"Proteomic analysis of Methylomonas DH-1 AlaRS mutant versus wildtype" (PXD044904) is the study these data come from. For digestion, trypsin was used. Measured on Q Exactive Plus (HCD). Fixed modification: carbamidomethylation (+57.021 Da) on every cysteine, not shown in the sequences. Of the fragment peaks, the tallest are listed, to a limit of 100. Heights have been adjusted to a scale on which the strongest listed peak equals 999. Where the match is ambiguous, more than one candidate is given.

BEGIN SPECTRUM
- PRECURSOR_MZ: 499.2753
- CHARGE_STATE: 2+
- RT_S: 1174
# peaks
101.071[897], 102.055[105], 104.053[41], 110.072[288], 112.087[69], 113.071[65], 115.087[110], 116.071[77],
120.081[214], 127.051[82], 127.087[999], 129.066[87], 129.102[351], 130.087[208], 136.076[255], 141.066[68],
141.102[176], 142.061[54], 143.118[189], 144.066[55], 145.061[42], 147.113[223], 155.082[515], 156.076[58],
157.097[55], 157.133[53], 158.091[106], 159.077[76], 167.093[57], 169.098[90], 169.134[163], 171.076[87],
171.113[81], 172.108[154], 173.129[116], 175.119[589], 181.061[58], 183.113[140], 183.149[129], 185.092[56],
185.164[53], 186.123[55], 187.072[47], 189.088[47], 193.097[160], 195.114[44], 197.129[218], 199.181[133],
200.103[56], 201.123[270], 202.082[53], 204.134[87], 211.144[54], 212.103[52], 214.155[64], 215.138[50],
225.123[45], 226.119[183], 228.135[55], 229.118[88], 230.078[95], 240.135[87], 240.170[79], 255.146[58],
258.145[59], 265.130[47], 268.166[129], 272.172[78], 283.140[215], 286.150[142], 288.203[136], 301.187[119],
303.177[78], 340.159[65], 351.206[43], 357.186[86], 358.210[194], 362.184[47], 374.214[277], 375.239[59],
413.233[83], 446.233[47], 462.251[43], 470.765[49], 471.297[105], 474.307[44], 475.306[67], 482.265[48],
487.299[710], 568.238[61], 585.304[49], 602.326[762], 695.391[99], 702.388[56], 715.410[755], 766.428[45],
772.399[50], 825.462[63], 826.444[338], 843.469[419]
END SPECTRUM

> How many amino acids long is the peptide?
Length: 9 residues.

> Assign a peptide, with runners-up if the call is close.
GPQLDLAQR
How sure: confident, 99%
Runners-up: none

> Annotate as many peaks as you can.
127.09: a2 | 101.07: Imm-Q | 602.33: y5 | 715.41: y6 | 487.30: y4 | 175.12: y1 | 155.08: b2 | 843.47: y7 | 826.44: y7-NH3 | 374.21: y3 | 201.12: LD-CO internal | 283.14: b3 | 358.21: y6(2+) | 226.12: PQ internal | 172.11: AQ-CO internal | 286.15: y2-NH3 | 158.09: y1-NH3 | 229.12: LD internal | 357.19: y3-NH3 | 413.23: y7-H2O(2+) | 303.18: y2 | 112.09: Imm-R-NH3 | 825.46: y7-H2O | 255.15: a3 | 200.10: AQ internal | 470.77: y8(2+) | 585.30: y5-NH3 | 265.13: b3-H2O | 462.25: y8-NH3(2+)

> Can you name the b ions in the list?
b2 and b3.

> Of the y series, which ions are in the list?
y1, y2, y3, y4, y5, y6, y7 and y8.

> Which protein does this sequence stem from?
Carrier domain-containing protein (A1356_02525, A0AA91I3M2, Methylomonas koyamae), residues 1509 to 1517; the same sequence is also encoded elsewhere (other genes: 1).

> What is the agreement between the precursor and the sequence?
The expected m/z is 499.2749, making the error +0.8 ppm.